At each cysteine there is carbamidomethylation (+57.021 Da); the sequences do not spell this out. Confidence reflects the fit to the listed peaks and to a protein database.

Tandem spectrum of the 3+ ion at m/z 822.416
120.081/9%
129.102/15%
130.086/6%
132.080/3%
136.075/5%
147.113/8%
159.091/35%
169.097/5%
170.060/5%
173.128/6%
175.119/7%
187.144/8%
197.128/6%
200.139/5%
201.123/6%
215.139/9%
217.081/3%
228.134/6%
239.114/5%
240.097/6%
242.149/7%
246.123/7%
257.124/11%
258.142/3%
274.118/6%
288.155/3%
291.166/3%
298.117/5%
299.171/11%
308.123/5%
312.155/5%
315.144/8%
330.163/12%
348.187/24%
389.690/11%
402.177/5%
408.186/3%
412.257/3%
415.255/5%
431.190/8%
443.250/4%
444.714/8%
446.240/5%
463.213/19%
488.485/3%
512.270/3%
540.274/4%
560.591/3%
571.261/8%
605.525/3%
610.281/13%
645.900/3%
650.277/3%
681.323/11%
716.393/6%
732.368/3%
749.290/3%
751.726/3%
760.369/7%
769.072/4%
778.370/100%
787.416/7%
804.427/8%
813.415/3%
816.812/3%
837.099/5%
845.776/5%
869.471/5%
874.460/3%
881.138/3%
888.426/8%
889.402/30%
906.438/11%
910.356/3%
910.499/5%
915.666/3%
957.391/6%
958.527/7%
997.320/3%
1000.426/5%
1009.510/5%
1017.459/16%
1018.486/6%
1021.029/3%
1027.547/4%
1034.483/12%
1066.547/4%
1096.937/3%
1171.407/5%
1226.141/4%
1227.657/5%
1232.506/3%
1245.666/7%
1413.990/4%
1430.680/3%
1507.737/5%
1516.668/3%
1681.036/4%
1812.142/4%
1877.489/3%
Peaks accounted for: imm(F) (120.08) | y1-H2O (129.10) | y1-NH3 (130.09) | y1 (147.11) | imm(W) (159.09) | internal PA (169.10) | internal IS-CO (173.13) | a2 (187.14) | b2-H2O (197.13) | internal IS (201.12) | b2 (215.14) | internal TD (217.08) | internal SW-CO (246.12) | internal QQ (257.12) | internal SW (274.12) | internal SLS (288.16) | y3 (291.17) | b3-H2O (312.16) | internal WQ (315.14) | b3 (330.16) | y4 (348.19) | y8^2 (389.69) | internal SWQ (402.18) | a4 (415.26) | internal PAFD (431.19) | b4 (443.25) | y9-H2O^2 (444.71) | y5 (463.21) | b5-H2O (512.27) | y6 (610.28) | y7 (681.32) | y8-H2O (760.37) | y8 (778.37) | y9-H2O (888.43) | y9-NH3 (889.40) | y9 (906.44) | b9 (958.53) | y10-NH3 (1017.46) | b10-H2O (1027.55) | y10 (1034.48) | b12-H2O (1227.66) | b12 (1245.67) | y14 (1507.74)
Call: ITDISKNSVSLSWQQPAFDGGSK (99%)
Modifications: none | Calculated mass: 2464.2234 Da | Intensity explained: 66% | Backbone bonds with an ion: 14 of 22 | Protein: Titin (TTN, Q8WZ42) | Measured neutral mass: 2464.226 Da

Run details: Origin (species): Homo sapiens. Experimental condition: clinical group: histologically normal; time: fetal; material: heart; extract: basic reversed-phase peptide fractionation; method: basic reversed-phase fractionation, LTQ Orbitrap Elite; fraction: 26. The peptides result from digestion with trypsin. MS/MS fragmentation: HCD.